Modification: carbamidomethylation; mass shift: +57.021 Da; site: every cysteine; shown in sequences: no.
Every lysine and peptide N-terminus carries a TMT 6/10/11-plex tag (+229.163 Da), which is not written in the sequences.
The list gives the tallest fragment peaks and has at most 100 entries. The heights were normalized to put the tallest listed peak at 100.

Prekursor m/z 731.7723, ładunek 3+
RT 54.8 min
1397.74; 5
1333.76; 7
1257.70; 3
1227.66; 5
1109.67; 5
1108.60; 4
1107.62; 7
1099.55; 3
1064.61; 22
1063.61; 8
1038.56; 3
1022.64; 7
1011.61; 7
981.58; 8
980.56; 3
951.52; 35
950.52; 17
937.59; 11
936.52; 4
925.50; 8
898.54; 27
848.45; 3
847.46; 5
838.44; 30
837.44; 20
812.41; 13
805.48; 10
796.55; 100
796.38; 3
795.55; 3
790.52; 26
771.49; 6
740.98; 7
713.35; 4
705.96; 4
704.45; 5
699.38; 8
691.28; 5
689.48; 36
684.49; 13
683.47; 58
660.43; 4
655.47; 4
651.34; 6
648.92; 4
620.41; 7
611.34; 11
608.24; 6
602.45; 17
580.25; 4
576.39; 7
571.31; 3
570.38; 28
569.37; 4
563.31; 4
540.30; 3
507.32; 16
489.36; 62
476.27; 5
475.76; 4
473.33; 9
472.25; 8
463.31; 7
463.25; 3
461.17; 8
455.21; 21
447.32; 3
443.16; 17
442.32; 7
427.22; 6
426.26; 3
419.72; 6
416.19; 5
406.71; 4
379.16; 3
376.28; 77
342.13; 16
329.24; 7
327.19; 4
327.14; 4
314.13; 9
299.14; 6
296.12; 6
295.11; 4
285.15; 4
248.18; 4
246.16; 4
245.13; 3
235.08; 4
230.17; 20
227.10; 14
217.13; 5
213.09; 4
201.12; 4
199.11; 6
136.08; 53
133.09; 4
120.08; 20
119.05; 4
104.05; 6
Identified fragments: [(796.55, "b5"), (376.28, "y1"), (489.36, "y2"), (683.47, "b4"), (689.48, "y4"), (570.38, "b3"), (790.52, "y5"), (120.08, "immonium F"), (230.17, "whole tag"), (602.45, "y3"), (227.10, "internal PE"), (937.59, "y6"), (314.13, "internal PES"), (461.17, "internal PESM(ox)"), (699.38, "y10²⁺"), (1022.64, "b7"), (1333.76, "y10-CH4SO"), (442.32, "b2"), (329.24, "b1"), (427.22, "internal IPES"), (296.12, "internal PES-H2O"), (104.05, "immonium M"), (608.24, "internal PESM(ox)F"), (199.11, "internal PE-CO"), (1109.67, "b8"), (1397.74, "y10"), (235.08, "internal SM(ox)"), (655.47, "a4"), (295.11, "internal M(ox)F"), (201.12, "internal SL")]
Best hit: VLQIIPESM(ox)FTSLLK
Confidence: very strong
Modifications: oxidation on M9 | Matched intensity: 50% | Bonds covered: 13 of 14 | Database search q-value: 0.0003

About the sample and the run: Derived from Rattus norvegicus. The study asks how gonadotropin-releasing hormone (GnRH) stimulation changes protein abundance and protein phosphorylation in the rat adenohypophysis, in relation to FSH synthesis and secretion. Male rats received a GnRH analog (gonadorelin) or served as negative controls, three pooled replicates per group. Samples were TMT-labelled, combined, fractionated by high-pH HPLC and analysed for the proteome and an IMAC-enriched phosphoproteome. Conditions of this sample: material: adenohypophysis; multiplexed conditions: negative control and GnRH (gonadorelin) treated. Proteins were subjected to digestion with trypsin. MS instrument: Q Exactive HF | fragmentation: HCD.